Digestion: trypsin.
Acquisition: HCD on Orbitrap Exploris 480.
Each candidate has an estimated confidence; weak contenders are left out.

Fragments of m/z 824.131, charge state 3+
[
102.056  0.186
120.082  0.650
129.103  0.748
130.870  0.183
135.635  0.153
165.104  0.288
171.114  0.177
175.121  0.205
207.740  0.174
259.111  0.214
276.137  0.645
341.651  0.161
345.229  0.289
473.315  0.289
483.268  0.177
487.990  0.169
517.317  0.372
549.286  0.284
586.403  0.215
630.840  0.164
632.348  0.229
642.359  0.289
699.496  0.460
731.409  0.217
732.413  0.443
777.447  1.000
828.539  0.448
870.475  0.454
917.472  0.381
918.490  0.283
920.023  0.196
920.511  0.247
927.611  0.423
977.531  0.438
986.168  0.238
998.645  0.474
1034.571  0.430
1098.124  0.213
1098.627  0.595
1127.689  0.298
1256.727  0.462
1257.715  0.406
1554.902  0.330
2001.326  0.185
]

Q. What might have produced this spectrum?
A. FQKIDVGEPTVEEAVEILKGLR (99%)

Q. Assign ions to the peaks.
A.
y1	175.121
y3	345.229
y4	473.315
y5	586.403
y6	699.496
y7	828.539
y8	927.611
y9	998.645
y10	1127.689
y11	1256.727
y14^2	777.447
y16^2	870.475
y17^2	920.023
y18^2	977.531
y20^2	1098.124
b2	276.137
b4	517.317
b5	632.348
b6	731.409
b8	917.472
b2-17	259.111
b10-18^2	549.286
AV internal	171.114
immonium E	102.056
immonium F	120.082

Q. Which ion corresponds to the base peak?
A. m/z 777.447: y14^2, the last 14 residues (PTVEEAVEILKGLR), charge 2+.